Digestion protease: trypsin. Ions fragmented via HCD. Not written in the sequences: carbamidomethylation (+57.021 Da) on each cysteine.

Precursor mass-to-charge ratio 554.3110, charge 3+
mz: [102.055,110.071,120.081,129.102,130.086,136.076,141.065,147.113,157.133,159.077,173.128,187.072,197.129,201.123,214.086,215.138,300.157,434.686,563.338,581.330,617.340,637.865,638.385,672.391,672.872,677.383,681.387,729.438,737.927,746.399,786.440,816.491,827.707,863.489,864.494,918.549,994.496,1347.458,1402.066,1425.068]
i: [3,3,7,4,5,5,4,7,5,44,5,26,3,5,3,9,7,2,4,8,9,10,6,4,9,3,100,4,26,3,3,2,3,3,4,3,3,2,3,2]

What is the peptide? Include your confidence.
DAISISRLQNPRYK
Confidence: 0.99

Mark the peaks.
y1-18 at 129.102, y1-17 at 130.086, imm(Y) at 136.076, y1 at 147.113, a2 at 159.077, internal IS-28 at 173.128, b2 at 187.072, internal IS at 201.123, b3 at 300.157, y4 at 563.338, y9(2+) at 581.330, y10(2+) at 637.865, y11-18(2+) at 672.391, y11-17(2+) at 672.872, y5 at 677.383, y11(2+) at 681.387, y12(2+) at 737.927